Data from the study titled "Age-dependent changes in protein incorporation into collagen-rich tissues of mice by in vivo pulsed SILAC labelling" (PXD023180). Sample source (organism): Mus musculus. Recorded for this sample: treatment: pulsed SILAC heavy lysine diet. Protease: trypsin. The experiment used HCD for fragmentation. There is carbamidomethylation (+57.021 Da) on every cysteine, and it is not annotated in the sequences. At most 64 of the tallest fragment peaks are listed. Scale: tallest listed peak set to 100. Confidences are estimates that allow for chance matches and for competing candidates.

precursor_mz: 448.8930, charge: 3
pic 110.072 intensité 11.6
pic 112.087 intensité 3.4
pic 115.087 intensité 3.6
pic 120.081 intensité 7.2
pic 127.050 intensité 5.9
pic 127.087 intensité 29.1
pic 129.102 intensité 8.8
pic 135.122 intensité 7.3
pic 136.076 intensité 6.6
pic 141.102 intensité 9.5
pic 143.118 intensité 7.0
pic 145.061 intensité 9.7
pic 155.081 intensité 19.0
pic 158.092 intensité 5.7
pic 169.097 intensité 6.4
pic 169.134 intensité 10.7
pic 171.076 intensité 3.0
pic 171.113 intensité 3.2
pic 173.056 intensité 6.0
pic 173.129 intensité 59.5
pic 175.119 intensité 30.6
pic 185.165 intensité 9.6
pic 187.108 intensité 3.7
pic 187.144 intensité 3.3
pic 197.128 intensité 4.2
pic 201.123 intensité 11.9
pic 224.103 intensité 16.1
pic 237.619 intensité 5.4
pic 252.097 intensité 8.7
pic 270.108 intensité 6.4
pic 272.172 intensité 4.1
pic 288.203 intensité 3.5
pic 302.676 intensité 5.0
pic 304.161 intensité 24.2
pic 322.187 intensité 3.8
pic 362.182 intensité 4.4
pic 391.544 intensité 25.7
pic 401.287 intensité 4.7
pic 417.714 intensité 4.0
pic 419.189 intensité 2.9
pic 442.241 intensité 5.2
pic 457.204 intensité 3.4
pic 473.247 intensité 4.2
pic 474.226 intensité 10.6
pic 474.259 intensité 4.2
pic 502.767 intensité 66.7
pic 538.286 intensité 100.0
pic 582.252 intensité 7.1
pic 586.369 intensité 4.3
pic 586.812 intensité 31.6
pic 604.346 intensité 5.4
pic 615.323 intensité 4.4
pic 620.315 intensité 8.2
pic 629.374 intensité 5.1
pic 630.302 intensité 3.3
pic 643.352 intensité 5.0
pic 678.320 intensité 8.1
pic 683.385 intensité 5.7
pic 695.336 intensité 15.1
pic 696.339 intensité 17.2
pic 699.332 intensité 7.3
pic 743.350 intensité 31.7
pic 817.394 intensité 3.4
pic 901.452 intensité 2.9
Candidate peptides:
1. DGPAGIRGFP(+15.99)GER - 35%
2. DGPAGLRGFP(+15.99)GER - 35%
Fragment ions under the best match: {"y10^2": 538.29, "y9^2": 502.77, "y11^2": 586.81, "y1": 175.12, "internal GP-CO": 127.09, "y11^3": 391.54, "y2": 304.16, "internal GP": 155.08, "y4": 474.23, "a2": 145.06, "internal PA-CO": 141.10, "b3-H2O": 252.10, "y6": 678.32, "immonium F": 120.08, "internal GI-CO": 143.12, "b3": 270.11, "internal PA": 169.10, "b2": 173.06, "y1-NH3": 158.09, "y4^2": 237.62, "y12^2": 615.32, "y8^2": 474.26, "y7^2": 417.71, "y4-NH3": 457.20, "y7-NH3": 817.39, "immonium R-NH3": 112.09, "internal GI": 171.11, "internal P(+15.99)G": 171.08}